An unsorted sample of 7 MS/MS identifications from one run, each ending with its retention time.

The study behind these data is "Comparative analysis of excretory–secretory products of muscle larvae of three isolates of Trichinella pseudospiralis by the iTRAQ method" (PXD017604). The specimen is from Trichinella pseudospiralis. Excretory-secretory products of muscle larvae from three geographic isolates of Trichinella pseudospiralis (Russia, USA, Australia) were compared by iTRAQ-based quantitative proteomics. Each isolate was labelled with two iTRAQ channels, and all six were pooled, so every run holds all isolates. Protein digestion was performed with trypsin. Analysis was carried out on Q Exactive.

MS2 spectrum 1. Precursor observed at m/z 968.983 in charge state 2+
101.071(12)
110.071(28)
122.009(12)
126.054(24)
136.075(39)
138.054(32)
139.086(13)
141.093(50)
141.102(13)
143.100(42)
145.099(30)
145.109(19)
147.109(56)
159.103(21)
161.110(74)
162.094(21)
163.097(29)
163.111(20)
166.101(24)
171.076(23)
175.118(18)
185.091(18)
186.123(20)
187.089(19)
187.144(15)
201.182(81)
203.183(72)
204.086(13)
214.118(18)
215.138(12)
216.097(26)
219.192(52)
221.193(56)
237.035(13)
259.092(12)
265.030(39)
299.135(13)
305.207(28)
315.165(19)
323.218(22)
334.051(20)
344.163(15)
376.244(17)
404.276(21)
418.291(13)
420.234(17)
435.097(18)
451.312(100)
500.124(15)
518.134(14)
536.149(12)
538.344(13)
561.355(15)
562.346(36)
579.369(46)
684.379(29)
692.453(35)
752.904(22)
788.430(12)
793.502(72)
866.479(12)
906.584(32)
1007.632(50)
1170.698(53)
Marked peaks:
imm(Q): 101.071
a1+: 122.009
imm(Y): 136.075
a2+: 237.035
b2+: 265.030
whole tag: 305.207
internal TNV: 315.165
b3-H2O+: 334.051
b4-H2O+: 435.097
y1+: 451.312
b5-H2O+: 536.149
y2-NH3+: 562.346
y2+: 579.369
y3+: 692.453
y4+: 793.502
y5+: 906.584
y6+: 1007.632
y7+: 1170.698
Leading candidate: C[Methylthio]DSTTNVYTITLQK[iTRAQ8plex]
Est. probability: 0.99
Runners-up: nothing close
RT (min): 39.9

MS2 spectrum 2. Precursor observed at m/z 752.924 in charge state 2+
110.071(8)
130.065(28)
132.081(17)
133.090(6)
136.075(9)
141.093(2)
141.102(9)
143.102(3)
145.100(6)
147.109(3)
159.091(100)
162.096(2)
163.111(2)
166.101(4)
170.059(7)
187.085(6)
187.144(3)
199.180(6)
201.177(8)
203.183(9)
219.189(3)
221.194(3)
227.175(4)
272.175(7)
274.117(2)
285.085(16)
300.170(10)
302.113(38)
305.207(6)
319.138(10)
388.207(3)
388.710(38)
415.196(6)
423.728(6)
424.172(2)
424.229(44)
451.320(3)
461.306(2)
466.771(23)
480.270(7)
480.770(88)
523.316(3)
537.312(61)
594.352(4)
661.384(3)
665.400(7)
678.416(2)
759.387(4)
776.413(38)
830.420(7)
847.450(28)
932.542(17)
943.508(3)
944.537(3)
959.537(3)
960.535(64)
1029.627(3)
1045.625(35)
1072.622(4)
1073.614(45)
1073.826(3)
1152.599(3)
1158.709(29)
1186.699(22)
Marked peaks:
imm(W): 159.091
internal LL-CO: 199.180
internal LL: 227.175
internal LW-CO: 272.175
internal LW: 300.170
y2-NH3+: 302.113
whole tag: 305.207
y2+: 319.138
y3-NH3+: 415.196
b5++: 424.229
b1+: 461.306
b6++: 480.770
b7++: 537.312
b3+: 661.384
b4-NH3+: 759.387
b4+: 776.413
b5-NH3+: 830.420
b5+: 847.450
a6+: 932.542
b6-NH3+: 943.508
b6+: 960.535
a7+: 1045.625
b7+: 1073.614
a8+: 1158.709
b8+: 1186.699
Leading candidate: [iTRAQ8plex]-RAEDALLLWN
Est. probability: 0.99
Runners-up: nothing close
RT (min): 49.0

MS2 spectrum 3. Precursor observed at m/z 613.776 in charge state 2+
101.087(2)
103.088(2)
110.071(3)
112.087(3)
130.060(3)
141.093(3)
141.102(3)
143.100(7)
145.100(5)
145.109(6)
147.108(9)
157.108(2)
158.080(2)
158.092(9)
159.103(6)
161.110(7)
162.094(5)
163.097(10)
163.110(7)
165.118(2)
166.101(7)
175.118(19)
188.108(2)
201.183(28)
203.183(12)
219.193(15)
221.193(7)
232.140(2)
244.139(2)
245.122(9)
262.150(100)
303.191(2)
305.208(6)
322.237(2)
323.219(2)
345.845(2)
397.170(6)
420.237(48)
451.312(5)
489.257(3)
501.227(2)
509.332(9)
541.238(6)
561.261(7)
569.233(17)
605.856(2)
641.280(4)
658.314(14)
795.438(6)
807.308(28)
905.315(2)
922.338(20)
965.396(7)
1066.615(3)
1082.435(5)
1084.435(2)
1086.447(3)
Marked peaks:
imm(R-NH3): 112.087
y1-H2O+: 157.108
y1-NH3+: 158.092
y1+: 175.118
y2-H2O+: 244.139
y2-NH3+: 245.122
y2+: 262.150
internal PPSD: 397.170
b1+: 420.237
a2+: 541.238
y5+: 561.261
b2+: 569.233
y6-NH3+: 641.280
y6+: 658.314
y7+: 807.308
b6+: 965.396
Leading candidate: [iTRAQ8plex]-DC[Methylthio]PPSDSR
Est. probability: 0.99
Runners-up: nothing close
RT (min): 19.8

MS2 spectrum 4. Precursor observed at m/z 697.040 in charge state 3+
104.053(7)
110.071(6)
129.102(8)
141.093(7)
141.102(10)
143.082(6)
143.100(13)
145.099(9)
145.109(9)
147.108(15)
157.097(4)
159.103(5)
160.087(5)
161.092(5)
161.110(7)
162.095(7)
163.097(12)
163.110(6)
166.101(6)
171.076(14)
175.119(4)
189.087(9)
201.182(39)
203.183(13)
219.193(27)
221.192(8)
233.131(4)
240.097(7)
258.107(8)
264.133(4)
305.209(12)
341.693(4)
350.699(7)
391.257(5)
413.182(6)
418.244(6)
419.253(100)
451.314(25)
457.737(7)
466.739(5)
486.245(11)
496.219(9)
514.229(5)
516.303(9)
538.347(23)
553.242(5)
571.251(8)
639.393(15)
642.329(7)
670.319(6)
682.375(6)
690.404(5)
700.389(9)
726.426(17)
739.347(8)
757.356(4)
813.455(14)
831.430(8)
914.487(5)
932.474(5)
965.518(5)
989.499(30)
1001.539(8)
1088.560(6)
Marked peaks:
imm(M): 104.053
internal GV-CO: 129.102
internal GV: 157.097
internal ST-CO: 161.092
internal ST-H2O: 171.076
internal ST: 189.087
whole tag: 305.209
a1+: 391.257
internal PPSM: 413.182
b1+: 419.253
y1+: 451.314
internal PPSMT: 514.229
b2+: 516.303
y2+: 538.347
internal PPSMTG: 571.251
y3+: 639.393
b4-H2O+: 682.375
b4+: 700.389
y4+: 726.426
y5+: 813.455
b5+: 831.430
b6+: 932.474
b7+: 989.499
y7+: 1001.539
b8+: 1088.560
Leading candidate: [iTRAQ8plex]-NPPSMTGVSTSSTSK[iTRAQ8plex]
Est. probability: 0.99
Runners-up: nothing close
RT (min): 25.9

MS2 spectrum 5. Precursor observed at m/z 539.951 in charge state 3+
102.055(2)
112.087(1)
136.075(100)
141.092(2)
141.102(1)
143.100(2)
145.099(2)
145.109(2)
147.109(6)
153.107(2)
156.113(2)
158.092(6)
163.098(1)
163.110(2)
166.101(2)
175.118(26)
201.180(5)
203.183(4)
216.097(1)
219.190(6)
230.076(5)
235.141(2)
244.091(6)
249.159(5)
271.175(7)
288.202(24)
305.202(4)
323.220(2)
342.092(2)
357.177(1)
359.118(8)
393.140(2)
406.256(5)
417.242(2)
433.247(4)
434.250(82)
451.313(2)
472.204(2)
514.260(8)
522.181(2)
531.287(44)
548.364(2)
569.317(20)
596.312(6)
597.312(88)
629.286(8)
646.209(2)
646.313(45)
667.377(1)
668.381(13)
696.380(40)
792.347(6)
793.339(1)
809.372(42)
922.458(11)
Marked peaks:
imm(E): 102.055
imm(R-NH3): 112.087
imm(Y): 136.075
y1-NH3+: 158.092
y1+: 175.118
internal NE-CO: 216.097
internal N[Deamidated]N: 230.076
internal NE: 244.091
y2-NH3+: 271.175
y2+: 288.202
internal NEI: 357.177
internal N[Deamidated]NE: 359.118
internal YN[Deamidated]N: 393.140
a1+: 406.256
y3+: 417.242
b1+: 434.250
internal N[Deamidated]NEI: 472.204
y4-NH3+: 514.260
internal YN[Deamidated]NE: 522.181
y4+: 531.287
a2+: 569.317
b2+: 597.312
y5-NH3+: 629.286
y5+: 646.313
a3+: 668.381
b3+: 696.380
y6-NH3+: 792.347
y6+: 809.372
y7+: 922.458
Leading candidate: [iTRAQ8plex]-EYVIYN[Deamidated]NEIR
Est. probability: 0.99
Runners-up: nothing close
RT (min): 36.1

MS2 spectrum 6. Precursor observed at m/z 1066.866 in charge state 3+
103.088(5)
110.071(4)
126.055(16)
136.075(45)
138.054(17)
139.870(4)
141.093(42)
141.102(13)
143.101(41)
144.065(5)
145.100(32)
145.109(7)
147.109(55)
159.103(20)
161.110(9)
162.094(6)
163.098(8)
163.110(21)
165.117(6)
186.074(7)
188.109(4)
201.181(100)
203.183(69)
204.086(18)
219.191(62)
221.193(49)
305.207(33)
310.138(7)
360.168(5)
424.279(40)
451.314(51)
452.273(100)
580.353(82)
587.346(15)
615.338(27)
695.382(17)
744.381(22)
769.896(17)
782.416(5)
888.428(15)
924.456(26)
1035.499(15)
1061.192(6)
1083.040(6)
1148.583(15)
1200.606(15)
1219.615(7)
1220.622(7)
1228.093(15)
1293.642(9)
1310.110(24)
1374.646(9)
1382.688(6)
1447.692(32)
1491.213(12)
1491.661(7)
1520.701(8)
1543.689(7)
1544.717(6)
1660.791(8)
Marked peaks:
imm(Y): 136.075
internal PPD: 310.138
a1+: 424.279
y1+: 451.314
b1+: 452.273
y2+: 580.353
a2+: 587.346
b2+: 615.338
y3+: 695.382
b3+: 744.381
b10++: 769.896
y4+: 782.416
b5+: 888.428
b13++: 924.456
b6+: 1035.499
precursor-NH3+++: 1061.192
b7+: 1148.583
b8+: 1219.615
b8+ isotope: 1220.622
y19++: 1228.093
b20++: 1310.110
b21++: 1374.646
b9+: 1382.688
y12+: 1660.791
Leading candidate: [iTRAQ8plex]-FYEGSFIAYRPPDFSATYSN[Deamidated]EK[iTRAQ8plex]
Est. probability: 0.99
Runners-up: nothing close
RT (min): 49.3

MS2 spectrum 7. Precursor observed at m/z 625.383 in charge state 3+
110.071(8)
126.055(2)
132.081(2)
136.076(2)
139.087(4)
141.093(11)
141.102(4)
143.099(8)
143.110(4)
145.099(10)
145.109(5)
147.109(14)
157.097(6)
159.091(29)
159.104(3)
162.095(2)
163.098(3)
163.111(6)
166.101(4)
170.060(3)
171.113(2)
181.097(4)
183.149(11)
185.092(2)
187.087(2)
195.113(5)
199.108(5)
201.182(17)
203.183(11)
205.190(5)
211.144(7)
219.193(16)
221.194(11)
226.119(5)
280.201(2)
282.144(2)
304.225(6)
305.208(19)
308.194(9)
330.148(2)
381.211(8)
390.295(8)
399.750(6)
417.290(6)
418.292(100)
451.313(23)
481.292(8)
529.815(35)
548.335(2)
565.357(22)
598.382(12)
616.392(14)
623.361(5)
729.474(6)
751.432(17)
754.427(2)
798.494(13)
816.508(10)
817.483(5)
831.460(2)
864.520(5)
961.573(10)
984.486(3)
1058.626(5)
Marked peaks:
internal SP-CO: 157.097
imm(W): 159.091
internal PT-CO: 171.113
internal PT-H2O: 181.097
internal PL-CO: 183.149
internal SP: 185.092
internal PP: 195.113
internal PT: 199.108
internal PL: 211.144
internal SPP: 282.144
whole tag: 305.208
internal PPL: 308.194
a1+: 390.295
b1+: 418.292
y1+: 451.313
y5++: 481.292
y6++: 529.815
y2-NH3+: 548.335
y2+: 565.357
b3-H2O+: 598.382
b3+: 616.392
b4+: 729.474
y3+: 751.432
b5-H2O+: 798.494
b5+: 816.508
y4+: 864.520
y5+: 961.573
y6+: 1058.626
Leading candidate: [iTRAQ8plex]-LPTISPPLWNK[iTRAQ8plex]
Est. probability: 0.99
Runners-up: nothing close
RT (min): 48.2